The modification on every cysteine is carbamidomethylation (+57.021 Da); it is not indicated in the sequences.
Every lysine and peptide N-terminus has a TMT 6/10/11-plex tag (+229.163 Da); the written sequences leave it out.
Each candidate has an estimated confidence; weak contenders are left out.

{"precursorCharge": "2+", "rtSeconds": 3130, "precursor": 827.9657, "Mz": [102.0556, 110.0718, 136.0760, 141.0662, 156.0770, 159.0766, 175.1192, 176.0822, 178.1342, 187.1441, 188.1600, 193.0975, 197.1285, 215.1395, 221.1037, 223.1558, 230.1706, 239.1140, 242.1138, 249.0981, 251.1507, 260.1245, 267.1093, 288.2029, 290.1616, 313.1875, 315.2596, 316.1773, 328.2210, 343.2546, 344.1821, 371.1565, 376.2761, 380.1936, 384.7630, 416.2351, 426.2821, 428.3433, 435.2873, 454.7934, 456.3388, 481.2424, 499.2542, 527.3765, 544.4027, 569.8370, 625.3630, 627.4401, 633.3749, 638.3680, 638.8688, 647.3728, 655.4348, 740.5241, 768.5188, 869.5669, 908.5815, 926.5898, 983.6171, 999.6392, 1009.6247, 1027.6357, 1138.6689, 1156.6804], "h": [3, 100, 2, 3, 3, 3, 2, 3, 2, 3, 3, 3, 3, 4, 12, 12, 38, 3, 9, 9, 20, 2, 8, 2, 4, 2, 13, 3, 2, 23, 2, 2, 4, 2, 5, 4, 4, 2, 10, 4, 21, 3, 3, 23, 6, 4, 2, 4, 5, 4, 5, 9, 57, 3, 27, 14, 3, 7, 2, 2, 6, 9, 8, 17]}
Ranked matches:
1) ILAQITGTEHLTE (0.99)
PTMs: only the fixed ones | Mass error: +1.7 ppm | Explained intensity: 84% | Cleavages seen: 10 of 12 | Protein match: PDZ and LIM domain protein 5 (Pdlim5, Q8CI51) | Taxon: Mus musculus | Precursor neutral mass: 1653.917 Da | Stretches of unproven order: L11-E13
Labelled peaks:
* 110.0718 = Imm-H
* 655.4348 = b4
* 230.1706 = tag ion
* 768.5188 = b5
* 343.2546 = b1
* 527.3765 = b3
* 456.3388 = b2
* 251.1507 = int HL
* 1156.6804 = b9
* 869.5669 = b6
* 315.2596 = a1
* 223.1558 = int HL-28
* 1027.6357 = b8
* 647.3728 = b10(2+)
* 242.1138 = int TGT-18
* 249.0981 = int EH-18
* 267.1093 = int EH
* 1138.6689 = b9-18
* 926.5898 = b7
* 1009.6247 = b8-18
* 638.8688 = b10-18(2+) 13C
* 215.1395 = int IT
* 627.4401 = a4
* 638.3680 = b10-18(2+)
* 481.2424 = y4-18
* 908.5815 = b7-18
* 239.1140 = int EH-28
* 197.1285 = int IT-18
* 159.0766 = int TG
* 141.0662 = int TG-18
* 499.2542 = y4
* 187.1441 = int IT-28
* 740.5241 = a5
* 102.0556 = Imm-E
* 999.6392 = a8
* 428.3433 = a2
* 313.1875 = int LAQ
* 344.1821 = y3-18
* 380.1936 = int EHL
* 260.1245 = int TGT

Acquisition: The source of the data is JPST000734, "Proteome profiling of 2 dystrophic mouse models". Organism: Mus musculus. Conditions of this sample: strain: C57BL/6 background; material: tibialis anterior muscle; health: mixed: healthy and Duchenne muscular dystrophy models; time: 80 weeks of age; multiplexed genotypes: wild type, mdx, mdx52 (3 mice each); fraction: IEF fraction 54. Proteins were subjected to digestion with trypsin. Acquired on Q Exactive with HCD.